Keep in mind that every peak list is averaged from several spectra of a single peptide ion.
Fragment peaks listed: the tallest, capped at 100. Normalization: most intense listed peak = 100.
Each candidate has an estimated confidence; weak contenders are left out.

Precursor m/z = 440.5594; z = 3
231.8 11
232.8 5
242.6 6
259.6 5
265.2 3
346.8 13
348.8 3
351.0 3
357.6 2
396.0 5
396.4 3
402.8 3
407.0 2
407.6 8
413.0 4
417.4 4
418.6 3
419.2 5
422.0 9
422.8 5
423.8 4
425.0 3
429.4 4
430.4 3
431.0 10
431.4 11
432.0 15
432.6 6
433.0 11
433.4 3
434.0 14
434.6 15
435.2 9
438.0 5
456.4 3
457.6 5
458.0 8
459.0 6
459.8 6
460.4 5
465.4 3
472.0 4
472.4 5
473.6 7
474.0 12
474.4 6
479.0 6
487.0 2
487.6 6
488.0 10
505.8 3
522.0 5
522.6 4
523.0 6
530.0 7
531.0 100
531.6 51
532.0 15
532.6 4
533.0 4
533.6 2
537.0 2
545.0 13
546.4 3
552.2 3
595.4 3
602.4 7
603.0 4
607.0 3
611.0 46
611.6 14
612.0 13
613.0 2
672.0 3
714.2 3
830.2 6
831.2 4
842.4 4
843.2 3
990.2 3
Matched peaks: 231.8: y2, 346.8: y6²⁺, 474.0: y8²⁺, 531.0: y9²⁺, 611.0: y10²⁺, 407.6: y10³⁺, 530.0: b4, 714.2: b6, 431.4: b7²⁺, 488.0: b8²⁺, 545.0: b9²⁺, 422.0: b7-H2O²⁺, 434.6: precursor-H2O³⁺
Sequence: VC(+57.02)NRPSFLNGR
Certainty: 0.99
Modified residues: carbamidomethylation on C2
Chemical formula: C55H90N20O16S
Bond coverage: 9 of 10
Order taken from the database: G10-R11

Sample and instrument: This one is from Danio rerio. The fragments were produced by CID. Expect fragment mass errors of up to 0.5 m/z.